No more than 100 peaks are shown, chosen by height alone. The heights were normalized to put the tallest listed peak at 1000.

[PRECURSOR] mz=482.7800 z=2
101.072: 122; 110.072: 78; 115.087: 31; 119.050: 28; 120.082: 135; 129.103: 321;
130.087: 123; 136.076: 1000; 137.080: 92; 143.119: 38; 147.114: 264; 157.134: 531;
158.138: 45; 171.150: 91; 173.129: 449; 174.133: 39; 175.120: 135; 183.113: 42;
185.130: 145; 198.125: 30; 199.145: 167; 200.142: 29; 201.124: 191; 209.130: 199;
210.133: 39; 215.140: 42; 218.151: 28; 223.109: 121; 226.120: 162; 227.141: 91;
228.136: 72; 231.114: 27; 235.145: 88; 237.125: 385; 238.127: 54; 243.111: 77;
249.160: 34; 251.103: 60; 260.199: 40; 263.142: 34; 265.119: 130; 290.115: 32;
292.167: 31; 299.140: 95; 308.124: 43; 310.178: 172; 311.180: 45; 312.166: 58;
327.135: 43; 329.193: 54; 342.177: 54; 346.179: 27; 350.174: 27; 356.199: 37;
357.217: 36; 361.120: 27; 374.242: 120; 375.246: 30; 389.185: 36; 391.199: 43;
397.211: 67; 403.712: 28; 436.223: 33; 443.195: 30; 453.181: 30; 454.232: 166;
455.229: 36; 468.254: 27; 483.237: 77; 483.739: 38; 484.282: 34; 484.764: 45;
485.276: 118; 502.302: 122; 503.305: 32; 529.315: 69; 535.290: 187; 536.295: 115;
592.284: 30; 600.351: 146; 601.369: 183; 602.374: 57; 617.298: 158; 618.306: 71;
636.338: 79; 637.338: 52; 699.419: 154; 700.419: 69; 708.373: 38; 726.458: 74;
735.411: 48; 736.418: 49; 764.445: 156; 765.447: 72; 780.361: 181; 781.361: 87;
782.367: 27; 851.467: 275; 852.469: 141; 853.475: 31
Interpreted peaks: [(101.07, "Imm-Q"), (129.10, "y(1)-H2O"), (130.09, "y(1)-NH3"), (136.08, "Imm-Y"), (137.08, "Imm-Y isotope"), (147.11, "y(1)"), (173.13, "a(2)"), (174.13, "a(2) isotope"), (183.11, "b(2)-H2O"), (201.12, "b(2)"), (260.20, "y(2)"), (342.18, "int(VQN)"), (346.18, "b(3)-H2O"), (350.17, "int(SYV)"), (357.22, "y(3)-NH3"), (374.24, "y(3)"), (375.25, "y(3) isotope"), (391.20, "int(YVQ)"), (485.28, "y(4)-NH3"), (502.30, "y(4)"), (503.31, "y(4) isotope"), (601.37, "y(5)"), (602.37, "y(5) isotope"), (851.47, "y(7)"), (852.47, "y(7) isotope"), (853.48, "y(7) 2nd isotope")]
Best candidate: ISYVQNLK (confidence 99%)
Modifications: none; Molecular formula: C44H73N11O13; Theoretical neutral mass: 963.5389 Da; Precursor error: +6.7 ppm; Share of listed intensity explained: 39%; Bond coverage: 7 of 7; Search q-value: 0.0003; From protein: Slp2p (SLP2, A0A1D8PIA6); Precursor neutral mass: 963.545 Da; Residues the ladder does not order: none
Likely also present: TYVASIPGR (2+, m/z 482.27): y(1) 175.12, b(2) 265.12, y(3) 329.19, y(5) 529.32, y(6) 600.35, y(7) 699.42

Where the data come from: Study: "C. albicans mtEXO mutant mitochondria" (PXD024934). Sample from Candida albicans. Sample details: material: isolated mitochondria; extract: FASP trypsin digest. Protease used: trypsin. Run on LTQ Orbitrap Elite, fragmented with HCD.